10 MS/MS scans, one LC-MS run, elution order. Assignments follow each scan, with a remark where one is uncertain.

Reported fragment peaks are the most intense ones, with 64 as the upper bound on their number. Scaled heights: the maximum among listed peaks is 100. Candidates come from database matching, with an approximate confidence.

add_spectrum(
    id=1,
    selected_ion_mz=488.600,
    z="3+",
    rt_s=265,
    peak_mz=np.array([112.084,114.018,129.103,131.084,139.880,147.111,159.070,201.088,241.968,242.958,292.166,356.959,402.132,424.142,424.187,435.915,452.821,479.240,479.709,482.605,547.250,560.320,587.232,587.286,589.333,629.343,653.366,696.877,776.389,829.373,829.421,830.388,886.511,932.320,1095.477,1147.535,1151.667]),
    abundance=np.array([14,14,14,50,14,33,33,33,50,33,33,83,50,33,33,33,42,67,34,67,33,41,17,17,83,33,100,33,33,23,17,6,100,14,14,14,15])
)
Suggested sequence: ASQYKPTKQDAVK
Match confidence: 99%
Other candidates: none found
Explained intensity: 34% | Bond coverage: 6 of 12 | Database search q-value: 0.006
Assignments: y1 at 147.111, y8 at 886.511, y10^2 at 589.333, y11^2 at 653.366, y12^2 at 696.877, b7 at 776.389, y1-H2O at 129.103, precursor-H2O^3 at 482.605

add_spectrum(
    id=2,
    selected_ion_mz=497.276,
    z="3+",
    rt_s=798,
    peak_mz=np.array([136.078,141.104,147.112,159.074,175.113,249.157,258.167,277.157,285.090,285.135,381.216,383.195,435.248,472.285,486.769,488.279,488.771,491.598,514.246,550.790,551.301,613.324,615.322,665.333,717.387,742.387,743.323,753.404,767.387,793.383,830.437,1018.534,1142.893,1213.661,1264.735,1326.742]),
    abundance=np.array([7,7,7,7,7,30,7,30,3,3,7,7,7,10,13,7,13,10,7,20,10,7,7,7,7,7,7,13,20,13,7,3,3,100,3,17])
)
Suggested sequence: YLIQTNREPISR
Match confidence: 90%
Other candidates: none found
Explained intensity: 55% | Bond coverage: 5 of 11 | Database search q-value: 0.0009
Assignments: y4 at 472.285, y8^2 at 486.769, y9^2 at 550.790, y10 at 1213.661, y11 at 1326.742, b2 at 277.157, b8 at 1018.534, a2 at 249.157, precursor-NH3^3 at 491.598, imm(Y) at 136.078

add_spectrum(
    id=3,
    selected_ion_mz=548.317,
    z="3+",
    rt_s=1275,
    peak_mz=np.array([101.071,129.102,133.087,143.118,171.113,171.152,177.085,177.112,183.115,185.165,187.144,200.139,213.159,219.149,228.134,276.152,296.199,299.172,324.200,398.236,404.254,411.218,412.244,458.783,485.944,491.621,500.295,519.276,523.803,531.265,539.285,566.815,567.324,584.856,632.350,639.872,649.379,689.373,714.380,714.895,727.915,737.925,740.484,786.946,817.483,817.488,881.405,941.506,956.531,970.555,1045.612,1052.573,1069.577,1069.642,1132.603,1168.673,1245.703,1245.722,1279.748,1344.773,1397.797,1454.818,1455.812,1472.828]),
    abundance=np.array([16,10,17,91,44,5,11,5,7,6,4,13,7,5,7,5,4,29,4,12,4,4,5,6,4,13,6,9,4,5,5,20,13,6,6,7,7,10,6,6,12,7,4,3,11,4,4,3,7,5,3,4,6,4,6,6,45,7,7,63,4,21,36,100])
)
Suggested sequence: AVQVLSEVKGIDKVTG
Match confidence: 99%
Other candidates: none found
Explained intensity: 73% | Bond coverage: 12 of 15 | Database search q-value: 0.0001
Assignments: y2 at 177.085, y3 at 276.152, y4 at 404.254, y5 at 519.276, y6 at 632.350, y7 at 689.373, y8 at 817.483, y9^2 at 458.783, y11 at 1132.603, y11^2 at 566.815, y12 at 1245.703, y13 at 1344.773, y14 at 1472.828, b2 at 171.113, b3 at 299.172, b4 at 398.236, y14-H2O at 1454.818, y14-NH3 at 1455.812, y14-H2O^2 at 727.915, a2 at 143.118, int. VL-CO at 185.165, int. VQ-CO at 200.139, int. VL at 213.159, int. VQ at 228.134, imm(Q) at 101.071

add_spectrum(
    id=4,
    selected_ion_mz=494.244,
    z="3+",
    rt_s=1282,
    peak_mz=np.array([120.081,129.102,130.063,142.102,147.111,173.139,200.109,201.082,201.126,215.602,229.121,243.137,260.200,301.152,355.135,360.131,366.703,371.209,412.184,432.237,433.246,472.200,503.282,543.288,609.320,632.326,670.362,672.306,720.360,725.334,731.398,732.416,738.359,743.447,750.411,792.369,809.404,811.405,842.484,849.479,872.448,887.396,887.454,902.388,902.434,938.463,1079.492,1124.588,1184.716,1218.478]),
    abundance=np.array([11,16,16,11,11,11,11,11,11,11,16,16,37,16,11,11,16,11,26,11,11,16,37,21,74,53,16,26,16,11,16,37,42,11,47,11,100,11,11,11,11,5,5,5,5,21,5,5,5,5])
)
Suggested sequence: ETAQLEAESFDLK
Match confidence: 99%
Other candidates: none found
Explained intensity: 44% | Bond coverage: 6 of 12 | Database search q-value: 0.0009
Assignments: y1 at 147.111, y2 at 260.200, y5 at 609.320, y6 at 738.359, y7 at 809.404, y8 at 938.463, b5 at 543.288, y1-H2O at 129.102, y6-H2O at 720.360, y7-NH3 at 792.369, b4-H2O at 412.184, b7-H2O at 725.334, int. TAQ at 301.152, imm(F) at 120.081
Another precursor seems to contribute: IAHLDSLVEAGDLK, 3+, precursor 494.27. Ions: y5 at 503.282, y6 at 632.326, y7 at 731.398, b7 at 750.411, b8 at 849.479

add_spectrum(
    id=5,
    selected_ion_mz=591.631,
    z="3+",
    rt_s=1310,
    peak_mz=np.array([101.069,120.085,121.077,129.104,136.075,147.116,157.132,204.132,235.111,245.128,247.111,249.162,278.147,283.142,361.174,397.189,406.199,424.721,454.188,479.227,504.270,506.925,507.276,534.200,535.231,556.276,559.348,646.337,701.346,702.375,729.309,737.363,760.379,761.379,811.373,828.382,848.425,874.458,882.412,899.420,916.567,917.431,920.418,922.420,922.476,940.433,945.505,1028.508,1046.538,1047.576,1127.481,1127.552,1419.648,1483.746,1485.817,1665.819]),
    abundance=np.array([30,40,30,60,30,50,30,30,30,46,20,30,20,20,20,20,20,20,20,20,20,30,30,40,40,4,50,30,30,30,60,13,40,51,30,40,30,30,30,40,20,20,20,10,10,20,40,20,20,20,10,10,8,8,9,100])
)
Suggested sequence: NGTDGNIGVALDAAQAASK
Match confidence: 90%
Other candidates: none found
Explained intensity: 25% | Bond coverage: 6 of 18 | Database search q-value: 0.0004
Assignments: y5 at 504.270, y8 at 761.379, y9 at 874.458, y10 at 945.505, b8 at 729.309, b9 at 828.382, b10 at 899.420, b12 at 1127.552, y16-NH3 at 1483.746, b9-NH3 at 811.373, b10-NH3 at 882.412, a3 at 245.128

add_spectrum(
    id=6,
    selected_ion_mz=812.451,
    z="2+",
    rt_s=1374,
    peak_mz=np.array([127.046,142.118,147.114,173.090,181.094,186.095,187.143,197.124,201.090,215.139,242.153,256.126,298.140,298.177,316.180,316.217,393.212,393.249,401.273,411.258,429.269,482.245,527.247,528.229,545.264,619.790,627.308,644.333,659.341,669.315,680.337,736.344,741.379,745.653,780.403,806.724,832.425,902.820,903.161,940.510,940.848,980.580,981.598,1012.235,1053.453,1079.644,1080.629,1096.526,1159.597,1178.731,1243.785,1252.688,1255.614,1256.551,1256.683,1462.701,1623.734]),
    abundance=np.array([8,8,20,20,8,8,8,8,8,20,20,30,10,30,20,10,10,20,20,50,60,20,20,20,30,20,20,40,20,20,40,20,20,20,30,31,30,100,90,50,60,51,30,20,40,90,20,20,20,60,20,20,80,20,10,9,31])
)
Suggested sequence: QDTTVVPAIPQVVEK
Match confidence: 90%
Other candidates: none found
Explained intensity: 23% | Bond coverage: 5 of 14 | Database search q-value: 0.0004
Assignments: y1 at 147.114, y9 at 980.580, y10 at 1079.644, y11 at 1178.731, b5 at 545.264, b6 at 644.333, b7 at 741.379, b5-H2O at 527.247, b5-NH3 at 528.229, b6-NH3 at 627.308

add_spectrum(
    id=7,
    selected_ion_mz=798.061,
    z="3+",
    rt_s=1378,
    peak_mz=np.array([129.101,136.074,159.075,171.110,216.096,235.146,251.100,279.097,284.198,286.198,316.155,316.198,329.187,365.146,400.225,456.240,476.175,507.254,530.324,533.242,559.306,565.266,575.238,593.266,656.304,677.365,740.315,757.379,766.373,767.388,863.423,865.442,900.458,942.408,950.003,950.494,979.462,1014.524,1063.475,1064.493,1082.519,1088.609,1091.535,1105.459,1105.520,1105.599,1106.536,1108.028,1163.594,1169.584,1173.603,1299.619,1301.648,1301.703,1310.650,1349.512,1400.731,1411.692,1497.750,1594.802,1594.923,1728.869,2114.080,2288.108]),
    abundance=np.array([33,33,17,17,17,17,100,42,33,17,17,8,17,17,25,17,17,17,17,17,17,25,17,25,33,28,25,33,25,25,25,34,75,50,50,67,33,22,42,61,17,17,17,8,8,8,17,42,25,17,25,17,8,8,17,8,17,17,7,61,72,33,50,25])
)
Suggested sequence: DYSQVASQIVEQENLQKEQR
Match confidence: 90%
Other candidates: none found
Explained intensity: 28% | Bond coverage: 6 of 19 | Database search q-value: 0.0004
Assignments: y10 at 1301.648, y11 at 1400.731, y14 at 1728.869, y15^2 at 900.458, y16^2 at 950.003, y18 at 2114.080, b2 at 279.097, b5 at 593.266, b10 at 1091.535, b4-H2O at 476.175, b5-H2O at 575.238, a2 at 251.100, imm(Y) at 136.074

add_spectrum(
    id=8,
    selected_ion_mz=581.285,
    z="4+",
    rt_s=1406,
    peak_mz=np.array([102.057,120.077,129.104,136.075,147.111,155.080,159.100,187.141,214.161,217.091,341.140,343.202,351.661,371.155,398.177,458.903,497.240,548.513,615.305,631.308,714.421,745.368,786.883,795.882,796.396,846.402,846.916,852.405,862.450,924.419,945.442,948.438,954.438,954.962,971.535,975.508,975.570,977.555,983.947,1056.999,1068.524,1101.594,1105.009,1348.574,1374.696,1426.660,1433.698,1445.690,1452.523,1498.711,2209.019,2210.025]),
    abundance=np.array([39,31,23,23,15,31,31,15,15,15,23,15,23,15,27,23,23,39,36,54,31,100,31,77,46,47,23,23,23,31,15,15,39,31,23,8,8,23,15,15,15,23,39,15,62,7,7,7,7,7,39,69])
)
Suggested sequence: IPGFSETTDFDHIKWHYTK
Match confidence: 90%
Other candidates: none found
Explained intensity: 53% | Bond coverage: 8 of 18 | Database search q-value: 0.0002
Assignments: y1 at 147.111, y6 at 862.450, y10 at 1374.696, y10^3 at 458.903, y11^2 at 745.368, y11^3 at 497.240, y12^2 at 795.882, y13^2 at 846.402, y15^2 at 954.438, y18 at 2209.019, y18^2 at 1105.009, b6 at 631.308, b9 at 948.438, y12-H2O^2 at 786.883, y15-H2O^2 at 945.442, int. PG at 155.080, imm(F) at 120.077, imm(Y) at 136.075, y18 M+1 at 2210.025

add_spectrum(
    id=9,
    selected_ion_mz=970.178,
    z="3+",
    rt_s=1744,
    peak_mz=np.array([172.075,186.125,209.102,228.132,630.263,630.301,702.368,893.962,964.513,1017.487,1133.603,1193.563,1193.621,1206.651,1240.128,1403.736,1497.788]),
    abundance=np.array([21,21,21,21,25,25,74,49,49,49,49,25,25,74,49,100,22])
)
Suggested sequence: RALVQFSYAIGVAEPLSVHVDTYGTSK
Match confidence: 60%
Other candidates: none found
Assignments: y11 at 1193.563, y13 at 1403.736, y13^2 at 702.368, b11 at 1206.651, precursor-NH3^3 at 964.513

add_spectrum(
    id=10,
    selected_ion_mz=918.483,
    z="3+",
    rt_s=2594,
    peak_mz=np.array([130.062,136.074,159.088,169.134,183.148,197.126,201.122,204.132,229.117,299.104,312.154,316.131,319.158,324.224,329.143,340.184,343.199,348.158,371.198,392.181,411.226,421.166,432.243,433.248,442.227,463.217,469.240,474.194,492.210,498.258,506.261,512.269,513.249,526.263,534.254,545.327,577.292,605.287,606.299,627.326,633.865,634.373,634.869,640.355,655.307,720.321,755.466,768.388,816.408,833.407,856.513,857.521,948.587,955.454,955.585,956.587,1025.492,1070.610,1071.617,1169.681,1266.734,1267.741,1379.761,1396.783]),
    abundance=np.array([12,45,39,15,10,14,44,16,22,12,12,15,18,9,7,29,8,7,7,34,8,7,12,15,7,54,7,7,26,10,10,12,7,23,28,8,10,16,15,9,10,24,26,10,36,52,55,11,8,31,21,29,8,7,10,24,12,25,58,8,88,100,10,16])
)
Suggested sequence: DIYAAADIPIEWEPVDVTPLLIDGK
Match confidence: 99%
Other candidates: none found
Explained intensity: 66% | Bond coverage: 17 of 24 | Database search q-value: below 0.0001
Assignments: y2 at 204.132, y3 at 319.158, y4 at 432.243, y5 at 545.327, y7 at 755.466, y8 at 856.513, y9 at 955.585, y10 at 1070.610, y11 at 1169.681, y12 at 1266.734, y12^2 at 633.865, b2 at 229.117, b3 at 392.181, b4 at 463.217, b5 at 534.254, b6 at 605.287, b7 at 720.321, b8 at 833.407, a2 at 201.122, a5 at 506.261, int. PV-CO at 169.134, int. PV at 197.126, int. PVD at 312.154, int. EW at 316.131, int. IPI at 324.224, int. AAAD at 329.143, int. PIE at 340.184, int. PVDV at 411.226, int. PVDVT at 512.269, int. PIEW at 526.263, int. PIEWE at 655.307, imm(Y) at 136.074, y12 M+1 at 1267.741

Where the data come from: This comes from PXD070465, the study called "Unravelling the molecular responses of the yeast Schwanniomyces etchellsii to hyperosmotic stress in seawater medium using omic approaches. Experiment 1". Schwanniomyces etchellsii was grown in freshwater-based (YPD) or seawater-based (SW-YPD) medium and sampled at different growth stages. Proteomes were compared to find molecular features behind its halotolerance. Recorded for this sample: organism: Schwanniomyces etchellsii; strain: CECT 11406; material: yeast cells. Digestion was done with trypsin. Run on TripleTOF 6600+.